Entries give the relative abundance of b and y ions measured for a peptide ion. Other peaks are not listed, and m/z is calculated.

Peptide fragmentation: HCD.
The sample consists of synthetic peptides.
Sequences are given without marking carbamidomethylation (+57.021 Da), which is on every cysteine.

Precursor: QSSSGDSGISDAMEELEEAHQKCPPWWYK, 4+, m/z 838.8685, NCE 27
147.113:19 y1
216.098:17 b2
303.130:6 b3
310.176:18 y2
496.255:12 y3
518.739:6 y7^2+
562.210:6 b6
706.264:37 b8
710.663:8 y16^3+
715.345:8 y10^2+
750.864:15 y11^2+
754.343:17 y17^3+
779.388:8 y5
815.385:24 y12^2+
816.365:18 y19^3+
819.348:24 b9
845.375:24 y20^3+
876.440:46 y6
879.906:30 y13^2+
936.448:49 y14^2+
1000.970:69 y15^2+
1065.491:100 y16^2+
1092.444:19 b12
1131.011:62 y17^2+
1166.530:30 y18^2+
1224.043:29 y19^2+
1267.559:60 y20^2+

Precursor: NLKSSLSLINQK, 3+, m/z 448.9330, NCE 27
138.089:1 y2^2+
147.113:4 y1
195.111:1 y3^2+
228.134:11 b2
251.653:7 y4^2+
265.650:1 b5^2+
275.171:10 y2
308.195:19 y5^2+
322.192:1 b6^2+
351.711:6 y6^2+
356.229:1 b3
365.708:3 b7^2+
389.214:50 y3
422.250:1 b8^2+
443.261:7 b4
502.298:100 y4
530.293:23 b5
559.332:10 y10^2+
615.382:35 y5
615.874:2 y11^2+
643.377:16 b6
702.414:41 y6
730.409:16 b7
815.499:1 y7
843.493:5 b8
902.531:1 y8
989.563:1 y9

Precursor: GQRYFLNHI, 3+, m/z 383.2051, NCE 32
132.102:27 y1
186.087:12 b2
269.161:100 y2
342.188:70 b3
383.204:45 y3
383.206:45 b6^2+
496.288:36 y4
505.252:20 b4
652.320:19 b5

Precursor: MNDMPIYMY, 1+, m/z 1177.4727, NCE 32
182.081:2 y1
246.091:10 b2
313.122:9 y2
361.118:100 b3
476.185:6 y3
492.158:10 b4
589.211:8 b5
686.322:9 y5
702.295:2 b6
817.362:1 y6
865.358:5 b7

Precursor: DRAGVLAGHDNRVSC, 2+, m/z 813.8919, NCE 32
179.048:20 y1
266.081:3 y2
272.135:7 b2
496.749:5 b10^2+
499.262:4 b5
564.764:3 y10^2+
612.346:4 b6
631.821:10 b12^2+
635.293:67 y5
678.328:2 y13^2+
681.355:3 b13^2+
683.383:4 b7
724.871:6 b14^2+
740.405:3 b8
750.320:6 y6
756.378:100 y14^2+
877.464:8 b9
887.379:4 y7
944.400:8 y8
992.491:54 b10
1015.437:9 y9
1128.521:8 y10
1284.611:4 y12
1355.648:8 y13

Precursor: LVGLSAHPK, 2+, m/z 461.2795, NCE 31
147.113:10 y1
213.160:24 b2
244.166:12 y2
270.150:1 y5^2+
270.181:10 b3
326.692:1 y6^2+
355.203:3 y7^2+
381.224:6 y3
404.737:5 y8^2+
452.262:3 y4
539.294:21 y5
541.334:1 b6
652.378:4 y6
709.399:100 y7
808.468:11 y8

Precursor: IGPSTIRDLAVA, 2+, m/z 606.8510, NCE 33
171.113:26 b2
189.123:44 y2
260.160:2 y3
268.166:3 b3
355.198:4 b4
420.732:5 b8^2+
456.245:25 b5
477.274:34 b9^2+
512.793:21 b10^2+
521.798:36 y10^2+
550.309:3 y11^2+
562.327:3 b11^2+
569.329:4 b6
644.373:7 y6
725.430:4 b7
757.457:23 y7
840.457:12 b8
858.504:28 y8
945.536:21 y9
953.541:19 b9
1024.579:100 b10
1042.589:33 y10
1099.611:33 y11
1123.647:4 b11

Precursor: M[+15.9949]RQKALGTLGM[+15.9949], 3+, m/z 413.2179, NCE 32
166.053:100 y1
223.075:42 y2
304.144:6 b2
316.171:18 b5^2+
336.159:5 y3
372.713:4 b6^2+
401.224:6 b7^2+
432.202:8 b3
451.747:13 b8^2+
508.289:4 b9^2+
536.800:4 b10^2+
560.297:14 b4
631.334:10 b5
744.419:8 b6
801.440:6 b7
902.488:5 b8

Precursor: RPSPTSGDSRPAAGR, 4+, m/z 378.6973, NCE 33
175.119:7 y1
219.627:1 b4^2+
232.140:3 y2
236.137:5 y5^2+
254.161:42 b2
270.150:1 b5^2+
303.178:4 y3
314.188:3 y6^2+
341.193:47 b3
357.704:100 y7^2+
374.215:4 y4
415.217:13 y8^2+
438.246:1 b4
443.728:25 y9^2+
471.267:36 y5
487.244:42 y10^2+
537.768:10 y11^2+
539.294:4 b5
586.294:1 y12^2+
626.326:1 b6

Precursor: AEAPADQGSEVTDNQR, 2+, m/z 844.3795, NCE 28
175.119:3 y1
201.087:16 b2
272.124:5 b3
417.220:14 y3
532.247:6 y4
633.295:19 y5
708.821:100 y13^2+
732.363:14 y6
744.340:25 y14^2+
861.406:7 y7
948.438:12 y8
1005.460:37 y9
1133.518:18 y10
1248.545:17 y11
1319.582:10 y12
1416.635:14 y13
1487.672:3 y14